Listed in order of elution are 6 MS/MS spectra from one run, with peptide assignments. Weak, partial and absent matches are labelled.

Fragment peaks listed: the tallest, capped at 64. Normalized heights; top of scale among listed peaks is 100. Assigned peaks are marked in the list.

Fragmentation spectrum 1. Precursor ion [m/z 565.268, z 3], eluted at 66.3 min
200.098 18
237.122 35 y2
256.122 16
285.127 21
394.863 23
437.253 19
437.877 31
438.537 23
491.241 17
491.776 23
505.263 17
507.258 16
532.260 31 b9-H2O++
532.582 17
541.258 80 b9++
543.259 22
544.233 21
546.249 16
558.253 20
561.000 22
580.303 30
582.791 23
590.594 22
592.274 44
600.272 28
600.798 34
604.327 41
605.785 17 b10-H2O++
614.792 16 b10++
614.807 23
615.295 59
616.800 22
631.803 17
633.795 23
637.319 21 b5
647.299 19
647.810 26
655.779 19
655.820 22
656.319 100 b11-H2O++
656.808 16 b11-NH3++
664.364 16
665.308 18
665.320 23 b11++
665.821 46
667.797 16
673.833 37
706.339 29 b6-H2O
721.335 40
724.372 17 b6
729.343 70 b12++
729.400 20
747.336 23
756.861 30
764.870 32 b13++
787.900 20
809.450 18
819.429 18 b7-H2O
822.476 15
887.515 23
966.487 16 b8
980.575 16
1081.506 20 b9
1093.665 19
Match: KEEHLSIEDFTQAF
Certainty: 99%
Formula: C76H112N18O26; Protein: Villin-1 (VIL1, P09327); Specificity: one end was not made by the enzyme; Stretches of unproven order: K1-L5, I7-E8

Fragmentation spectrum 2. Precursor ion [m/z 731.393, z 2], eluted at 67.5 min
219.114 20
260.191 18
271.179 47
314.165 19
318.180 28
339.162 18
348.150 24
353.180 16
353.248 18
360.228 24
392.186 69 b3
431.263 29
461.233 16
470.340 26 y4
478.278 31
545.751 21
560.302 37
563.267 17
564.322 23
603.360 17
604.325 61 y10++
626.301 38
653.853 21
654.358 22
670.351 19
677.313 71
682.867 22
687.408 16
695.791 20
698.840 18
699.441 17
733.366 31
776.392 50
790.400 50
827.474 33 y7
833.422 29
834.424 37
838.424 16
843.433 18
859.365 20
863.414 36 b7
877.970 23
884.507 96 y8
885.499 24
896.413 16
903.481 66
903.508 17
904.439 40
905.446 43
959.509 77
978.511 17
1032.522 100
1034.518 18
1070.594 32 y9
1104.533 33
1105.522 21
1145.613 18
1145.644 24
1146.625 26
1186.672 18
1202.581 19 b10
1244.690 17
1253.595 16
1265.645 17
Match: [Delta:H(2)C(2)]-VEHWGLDEPLLK
Certainty: 75%

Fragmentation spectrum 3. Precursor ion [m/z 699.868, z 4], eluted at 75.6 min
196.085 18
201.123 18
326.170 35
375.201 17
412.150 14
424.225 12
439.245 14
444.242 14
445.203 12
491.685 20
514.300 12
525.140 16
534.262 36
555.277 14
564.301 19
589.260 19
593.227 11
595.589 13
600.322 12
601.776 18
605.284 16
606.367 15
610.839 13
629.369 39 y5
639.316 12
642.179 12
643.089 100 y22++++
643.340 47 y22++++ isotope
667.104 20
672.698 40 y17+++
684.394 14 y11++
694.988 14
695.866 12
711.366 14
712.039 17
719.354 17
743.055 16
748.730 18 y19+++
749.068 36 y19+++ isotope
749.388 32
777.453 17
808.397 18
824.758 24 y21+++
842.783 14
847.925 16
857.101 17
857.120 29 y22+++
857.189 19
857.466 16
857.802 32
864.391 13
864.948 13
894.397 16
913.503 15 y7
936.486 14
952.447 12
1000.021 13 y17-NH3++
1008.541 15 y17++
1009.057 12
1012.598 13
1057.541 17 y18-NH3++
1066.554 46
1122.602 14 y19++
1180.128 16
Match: NIPDILDGPELHDVLEIHFQKPTR
Certainty: 25%

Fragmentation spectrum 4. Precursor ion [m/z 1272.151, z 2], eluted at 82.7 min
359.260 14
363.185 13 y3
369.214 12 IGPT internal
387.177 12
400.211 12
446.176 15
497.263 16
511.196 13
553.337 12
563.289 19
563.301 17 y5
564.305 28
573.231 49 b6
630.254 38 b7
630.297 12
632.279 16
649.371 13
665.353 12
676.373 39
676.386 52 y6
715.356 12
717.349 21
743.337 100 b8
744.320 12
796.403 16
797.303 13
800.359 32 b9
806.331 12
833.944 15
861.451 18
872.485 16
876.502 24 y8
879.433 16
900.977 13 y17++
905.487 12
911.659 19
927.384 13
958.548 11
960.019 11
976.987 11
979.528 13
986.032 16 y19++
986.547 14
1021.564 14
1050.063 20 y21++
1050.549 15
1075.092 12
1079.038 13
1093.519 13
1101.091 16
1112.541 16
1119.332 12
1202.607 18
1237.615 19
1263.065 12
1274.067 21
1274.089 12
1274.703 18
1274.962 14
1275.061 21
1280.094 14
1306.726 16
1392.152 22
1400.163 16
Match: C[Pyro-carbamidomethyl]TVTGAGIGPTIQIGEETVITVDTK
Certainty: 35%

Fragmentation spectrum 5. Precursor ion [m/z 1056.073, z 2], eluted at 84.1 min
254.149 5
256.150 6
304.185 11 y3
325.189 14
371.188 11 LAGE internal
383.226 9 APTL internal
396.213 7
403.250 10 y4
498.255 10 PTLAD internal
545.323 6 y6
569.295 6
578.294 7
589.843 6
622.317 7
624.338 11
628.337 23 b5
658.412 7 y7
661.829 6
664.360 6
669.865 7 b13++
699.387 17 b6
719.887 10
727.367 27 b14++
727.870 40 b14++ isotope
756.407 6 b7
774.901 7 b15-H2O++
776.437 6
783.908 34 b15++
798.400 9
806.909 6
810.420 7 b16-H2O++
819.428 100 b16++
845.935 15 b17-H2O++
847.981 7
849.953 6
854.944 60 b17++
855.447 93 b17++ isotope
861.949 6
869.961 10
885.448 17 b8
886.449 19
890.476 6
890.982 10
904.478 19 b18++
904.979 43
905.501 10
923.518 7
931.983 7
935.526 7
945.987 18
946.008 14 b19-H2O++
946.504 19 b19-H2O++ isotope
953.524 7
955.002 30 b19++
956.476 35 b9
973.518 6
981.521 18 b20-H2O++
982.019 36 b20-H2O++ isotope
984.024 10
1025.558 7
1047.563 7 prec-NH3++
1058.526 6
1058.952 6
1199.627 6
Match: LHTYLAGEAPTLADLAAVTAL
Certainty: 99%
Formula: C96H155N23O30; Protein: Valine--tRNA ligase (VARS1, P26640); Specificity: one end was not made by the enzyme; Stretches of unproven order: L1-L5, P10-A13, A20-L21

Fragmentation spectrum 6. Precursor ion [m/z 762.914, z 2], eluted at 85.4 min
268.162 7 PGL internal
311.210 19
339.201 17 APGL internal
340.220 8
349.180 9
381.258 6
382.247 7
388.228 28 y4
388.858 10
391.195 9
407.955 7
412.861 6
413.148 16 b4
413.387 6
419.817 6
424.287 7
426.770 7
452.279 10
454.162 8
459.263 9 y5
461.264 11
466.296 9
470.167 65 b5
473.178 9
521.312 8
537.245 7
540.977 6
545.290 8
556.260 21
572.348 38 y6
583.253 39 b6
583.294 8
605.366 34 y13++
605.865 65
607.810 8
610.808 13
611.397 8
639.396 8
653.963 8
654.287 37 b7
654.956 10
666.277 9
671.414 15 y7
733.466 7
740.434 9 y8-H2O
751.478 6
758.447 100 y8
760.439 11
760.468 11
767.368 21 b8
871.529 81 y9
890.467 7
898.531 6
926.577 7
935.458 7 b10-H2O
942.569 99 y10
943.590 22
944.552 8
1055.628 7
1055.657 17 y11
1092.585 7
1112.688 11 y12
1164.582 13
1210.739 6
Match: C[Pyro-carbamidomethyl]TAPGLALSVLAVGGR
Certainty: 70%

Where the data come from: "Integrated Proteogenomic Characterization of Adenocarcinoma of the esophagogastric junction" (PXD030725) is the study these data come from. The sample is from Homo sapiens. The digest was prepared with trypsin. Analysis was carried out on autoflex.